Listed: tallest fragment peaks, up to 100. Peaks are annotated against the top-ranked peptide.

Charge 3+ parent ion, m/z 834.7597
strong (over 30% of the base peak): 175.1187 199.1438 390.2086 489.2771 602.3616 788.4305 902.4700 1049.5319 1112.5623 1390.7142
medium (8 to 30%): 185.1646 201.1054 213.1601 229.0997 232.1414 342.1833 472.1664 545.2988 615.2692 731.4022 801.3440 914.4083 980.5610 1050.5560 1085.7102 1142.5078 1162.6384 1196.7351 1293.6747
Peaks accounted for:
175.1187 → y1
185.1646 → internal VI-28
199.1438 → b2
201.1054 → internal PM-28
213.1601 → internal VI
229.0997 → internal PM
232.1414 → y2
342.1833 → internal PML
390.2086 → y4
489.2771 → y5
602.3616 → y6
731.4022 → y7
788.4305 → y8
902.4700 → y9
1049.5319 → y10
1112.5623 → b11
1162.6384 → y11
1293.6747 → y12
1390.7142 → y13
Top hit: VVIGEGEKDNAPMLFNGEIVGTGR
Estimated probability: 0.99
Modified residues: none
Calculated monoisotopic mass: 2501.2584 Da
Precursor neutral mass: 2501.257 Da

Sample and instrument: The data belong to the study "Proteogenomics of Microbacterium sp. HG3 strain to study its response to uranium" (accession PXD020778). The sample was obtained from Microbacterium sp. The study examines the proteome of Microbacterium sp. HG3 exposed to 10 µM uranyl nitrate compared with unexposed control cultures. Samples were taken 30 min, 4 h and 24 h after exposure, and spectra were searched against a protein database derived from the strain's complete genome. Recorded for this sample: strain: HG3. Proteolysis was carried out with trypsin. Measurements were performed with Q Exactive HF as the instrument.